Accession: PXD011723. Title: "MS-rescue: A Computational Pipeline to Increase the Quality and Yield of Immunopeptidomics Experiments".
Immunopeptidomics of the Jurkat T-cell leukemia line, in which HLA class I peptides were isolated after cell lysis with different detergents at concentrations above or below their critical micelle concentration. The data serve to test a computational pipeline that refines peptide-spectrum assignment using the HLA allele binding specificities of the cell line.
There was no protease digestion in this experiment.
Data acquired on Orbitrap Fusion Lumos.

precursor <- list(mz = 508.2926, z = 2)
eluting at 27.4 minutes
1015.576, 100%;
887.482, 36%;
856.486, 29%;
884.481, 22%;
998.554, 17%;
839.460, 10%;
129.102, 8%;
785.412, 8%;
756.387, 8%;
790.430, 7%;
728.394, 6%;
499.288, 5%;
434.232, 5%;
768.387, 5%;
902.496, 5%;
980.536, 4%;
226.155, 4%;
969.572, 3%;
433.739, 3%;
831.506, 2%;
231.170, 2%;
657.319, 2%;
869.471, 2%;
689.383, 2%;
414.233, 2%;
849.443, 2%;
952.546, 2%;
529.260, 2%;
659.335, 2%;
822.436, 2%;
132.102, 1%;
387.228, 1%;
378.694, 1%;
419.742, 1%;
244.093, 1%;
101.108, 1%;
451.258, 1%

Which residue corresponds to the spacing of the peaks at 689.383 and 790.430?
The difference is 101.047, which corresponds to threonine (T), residue mass 101.048.

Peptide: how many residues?
Peptide length = 9 residues.

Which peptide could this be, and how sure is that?
- KPTSKDQVL, confident

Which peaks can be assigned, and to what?
132.102 [y1] | 231.170 [y2] | 689.383 [y6] | 790.430 [y7] | 887.482 [y8] | 226.155 [b2] | 414.233 [b4] | 785.412 [b7] | 884.481 [b8] | 869.471 [y8-18] | 768.387 [b7-17] | 433.739 [b8-18^2] | 434.232 [b8-17^2] | 101.108 [a1] | 856.486 [a8] | 499.288 [precursor-18^2] | 1015.576 [precursor] | 529.260 [internal PTSKD] | 657.319 [internal PTSKDQ]